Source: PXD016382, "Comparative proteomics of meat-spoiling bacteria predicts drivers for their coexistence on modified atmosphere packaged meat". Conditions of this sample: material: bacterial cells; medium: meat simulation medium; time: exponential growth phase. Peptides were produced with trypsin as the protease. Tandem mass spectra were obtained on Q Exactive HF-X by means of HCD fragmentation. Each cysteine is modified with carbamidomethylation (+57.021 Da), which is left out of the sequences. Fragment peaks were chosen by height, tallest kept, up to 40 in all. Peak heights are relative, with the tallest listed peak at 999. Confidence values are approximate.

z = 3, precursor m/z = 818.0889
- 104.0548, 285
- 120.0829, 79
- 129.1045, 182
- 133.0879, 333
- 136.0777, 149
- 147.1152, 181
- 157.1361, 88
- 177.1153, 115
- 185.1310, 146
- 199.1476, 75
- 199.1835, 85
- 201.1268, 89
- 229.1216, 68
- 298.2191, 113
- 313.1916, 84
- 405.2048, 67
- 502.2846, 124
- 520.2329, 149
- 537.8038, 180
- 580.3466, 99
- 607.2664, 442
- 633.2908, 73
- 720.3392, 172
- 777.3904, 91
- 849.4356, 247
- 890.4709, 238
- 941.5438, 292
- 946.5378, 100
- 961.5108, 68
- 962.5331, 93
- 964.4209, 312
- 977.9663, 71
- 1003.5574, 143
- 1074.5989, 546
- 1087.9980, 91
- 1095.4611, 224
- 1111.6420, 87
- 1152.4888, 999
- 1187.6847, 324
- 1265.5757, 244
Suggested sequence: YKELQDIIAILGMDEISDEEK (confidence 99%)
Modified residues: none
Theoretical neutral mass: 2451.2091 Da
Mass error: +14.6 ppm
Bond coverage: 12 of 20
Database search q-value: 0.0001
Measured neutral mass: 2451.245 Da
Order not fixed by the main ion series: Y1-D6, D14-I16
Marked peaks: imm. M 104.0548 | y1-H2O 129.1045 | imm. Y 136.0777 | y1 147.1152 | internal IA-CO 157.1361 | internal IA 185.1310 | internal IS 201.1268 | internal DI 229.1216 | internal IIA 298.2191 | y3 405.2048 | b8++ 502.2846 | y4 520.2329 | b9++ 537.8038 | y5 607.2664 | y11++ 633.2908 | b6 777.3904 | b7 890.4709 | y8 964.4209 | b8 1003.5574 | b9 1074.5989 | y9 1095.4611 | y10 1152.4888 | b10 1187.6847 | y11 1265.5757